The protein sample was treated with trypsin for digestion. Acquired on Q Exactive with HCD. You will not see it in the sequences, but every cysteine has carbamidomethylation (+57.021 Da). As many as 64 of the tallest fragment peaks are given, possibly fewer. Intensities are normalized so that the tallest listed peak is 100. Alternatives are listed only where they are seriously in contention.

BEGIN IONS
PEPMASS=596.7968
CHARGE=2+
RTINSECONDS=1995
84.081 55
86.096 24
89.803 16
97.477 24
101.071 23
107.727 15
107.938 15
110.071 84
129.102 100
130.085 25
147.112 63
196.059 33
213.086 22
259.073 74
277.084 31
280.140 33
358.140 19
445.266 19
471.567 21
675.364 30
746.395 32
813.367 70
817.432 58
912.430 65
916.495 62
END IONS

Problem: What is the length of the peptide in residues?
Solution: Length: 11 residues.

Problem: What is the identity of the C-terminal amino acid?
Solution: Lysine [K].

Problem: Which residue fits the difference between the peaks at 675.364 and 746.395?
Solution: gap=71.031; residue=alanine (A); residue mass=71.037

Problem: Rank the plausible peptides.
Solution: EM[Oxidation]VAAGDN[Deamidated]KIK
Match probability: 0.90

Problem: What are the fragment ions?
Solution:
  129.102 y1-H2O
  259.073 b2-H2O
  147.112 y1
  916.495 y9
  817.432 y8
  84.081 imm K-NH3
  746.395 y7
  277.084 b2
  675.364 y6
  130.085 y1-NH3
  86.096 imm L/I
  213.086 b2-CH4SO
  358.140 b3-H2O

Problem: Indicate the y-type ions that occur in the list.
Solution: y1, y6, y7, y8 and y9.

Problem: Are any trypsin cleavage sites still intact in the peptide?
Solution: The sequence shows 1: after K9.

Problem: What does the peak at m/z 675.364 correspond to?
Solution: The peak at m/z 675.364 is y6: the last 6 residues (GDNKIK), charge 1+.

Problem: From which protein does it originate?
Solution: Glutaminase kidney isoform, mitochondrial (Gls, D3Z7P3), residues 127 to 137.